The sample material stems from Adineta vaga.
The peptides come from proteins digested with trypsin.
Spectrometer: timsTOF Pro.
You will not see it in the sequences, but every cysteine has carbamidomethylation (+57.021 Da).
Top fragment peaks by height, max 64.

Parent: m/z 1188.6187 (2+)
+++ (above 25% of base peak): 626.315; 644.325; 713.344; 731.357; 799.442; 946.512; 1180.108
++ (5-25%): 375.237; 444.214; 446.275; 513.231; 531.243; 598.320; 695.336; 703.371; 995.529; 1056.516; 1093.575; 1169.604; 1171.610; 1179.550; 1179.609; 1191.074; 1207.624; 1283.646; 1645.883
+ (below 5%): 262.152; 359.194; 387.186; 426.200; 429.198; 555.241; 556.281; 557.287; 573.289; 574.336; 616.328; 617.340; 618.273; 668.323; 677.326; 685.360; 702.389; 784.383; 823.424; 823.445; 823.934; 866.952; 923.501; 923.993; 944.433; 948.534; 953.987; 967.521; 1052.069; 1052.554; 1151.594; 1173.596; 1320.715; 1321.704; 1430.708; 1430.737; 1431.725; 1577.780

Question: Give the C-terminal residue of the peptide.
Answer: Arginine, i.e. R.

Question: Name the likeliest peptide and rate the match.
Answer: GDLSALSPELWNFFPQQALSR
Confidence: high
Runners-up: none

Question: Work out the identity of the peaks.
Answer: 262.152 is y2, 375.237 is y3, 446.275 is y4, 574.336 is y5, 702.389 is y6, 799.442 is y7, 946.512 is y8, 1093.575 is y9, 1207.624 is y10, 866.952 is y14++, 444.214 is b5, 557.287 is b6, 644.325 is b7, 1169.604 is b11, 1283.646 is b12, 1430.708 is b13, 1577.780 is b14, 685.360 is y6-NH3, 426.200 is b5-H2O, 626.315 is b7-H2O, 1151.594 is b11-H2O, 616.328 is a7, 1179.609 is p-H2O++, 1180.108 is p-NH3++, 359.194 is internal SALS, 387.186 is internal DLSA

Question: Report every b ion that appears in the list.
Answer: b5, b6, b7, b11, b12, b13 and b14.

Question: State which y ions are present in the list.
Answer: y2, y3, y4, y5, y6, y7, y8, y9, y10 and y14.

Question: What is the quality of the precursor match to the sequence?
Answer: Error +13.4 ppm vs. calculated m/z 1188.6028.